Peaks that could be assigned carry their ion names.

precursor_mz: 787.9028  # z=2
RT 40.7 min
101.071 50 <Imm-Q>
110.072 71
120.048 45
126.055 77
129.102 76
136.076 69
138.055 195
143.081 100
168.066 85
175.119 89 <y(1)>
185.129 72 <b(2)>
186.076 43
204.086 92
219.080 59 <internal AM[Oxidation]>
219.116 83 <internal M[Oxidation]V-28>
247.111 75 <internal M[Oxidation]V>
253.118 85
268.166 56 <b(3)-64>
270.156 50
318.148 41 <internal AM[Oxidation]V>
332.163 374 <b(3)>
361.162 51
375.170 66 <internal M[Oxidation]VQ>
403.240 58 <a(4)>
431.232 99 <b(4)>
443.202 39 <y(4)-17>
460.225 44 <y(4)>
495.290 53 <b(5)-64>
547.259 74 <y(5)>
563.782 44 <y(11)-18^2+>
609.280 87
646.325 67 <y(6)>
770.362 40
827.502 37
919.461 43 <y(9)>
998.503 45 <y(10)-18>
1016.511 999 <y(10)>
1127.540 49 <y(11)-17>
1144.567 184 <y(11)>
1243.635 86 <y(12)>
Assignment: LAM[Oxidation]VQPSSVVSGNNR 99%
Chemical formula: C64H111N21O23S | Calculated monoisotopic mass: 1573.7882 Da | Explained intensity: 70% | Backbone bonds with an ion: 9 of 14 | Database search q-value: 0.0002 | Precursor neutral mass: 1573.791 Da | Order not shown by the fragments: L1-A2, S7-V9, G12-N14

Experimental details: The material is from Drosophila melanogaster. Cleaved with trypsin. The fragmentation method was HCD, and the measurements were made on Q Exactive.